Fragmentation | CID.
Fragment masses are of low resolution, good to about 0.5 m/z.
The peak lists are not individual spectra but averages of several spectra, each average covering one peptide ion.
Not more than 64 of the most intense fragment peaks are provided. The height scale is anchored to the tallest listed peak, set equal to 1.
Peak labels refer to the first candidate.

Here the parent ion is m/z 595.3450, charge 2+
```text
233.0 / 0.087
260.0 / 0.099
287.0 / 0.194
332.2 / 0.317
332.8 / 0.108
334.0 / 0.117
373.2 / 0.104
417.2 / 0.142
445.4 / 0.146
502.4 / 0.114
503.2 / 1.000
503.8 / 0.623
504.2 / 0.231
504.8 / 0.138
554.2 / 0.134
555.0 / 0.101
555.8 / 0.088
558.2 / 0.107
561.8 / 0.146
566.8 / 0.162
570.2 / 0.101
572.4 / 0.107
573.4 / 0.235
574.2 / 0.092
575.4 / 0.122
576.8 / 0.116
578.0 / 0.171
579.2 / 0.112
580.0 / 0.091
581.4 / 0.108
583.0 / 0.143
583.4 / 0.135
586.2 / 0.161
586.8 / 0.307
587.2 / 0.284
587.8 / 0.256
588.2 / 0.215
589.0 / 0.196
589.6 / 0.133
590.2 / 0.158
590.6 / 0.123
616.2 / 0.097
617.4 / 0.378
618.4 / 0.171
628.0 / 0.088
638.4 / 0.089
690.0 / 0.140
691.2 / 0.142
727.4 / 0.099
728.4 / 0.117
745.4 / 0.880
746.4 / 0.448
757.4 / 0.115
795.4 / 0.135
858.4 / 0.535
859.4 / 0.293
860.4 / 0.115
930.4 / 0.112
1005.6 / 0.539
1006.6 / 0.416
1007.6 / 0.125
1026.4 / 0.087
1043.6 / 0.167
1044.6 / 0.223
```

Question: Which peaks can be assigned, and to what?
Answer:
y_4: 502.4
y_5: 617.4
y_6: 745.4
y_7: 858.4
y_8: 1005.6
y_8^2: 503.2
b_3: 332.2
b_4: 445.4
b_5: 573.4
b_9: 1043.6
y_6-18: 727.4
y_6-17: 728.4
y_3 or y_6^2: 373.2
p-18^2: 586.8
y_5 M+1: 618.4
y_6 M+1: 746.4
y_7 M+1: 859.4
y_8 M+1: 1006.6

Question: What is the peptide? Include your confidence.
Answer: {"ALFLQDELLK": "99%"}

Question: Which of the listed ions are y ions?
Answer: y4, y5, y6, y7 and y8.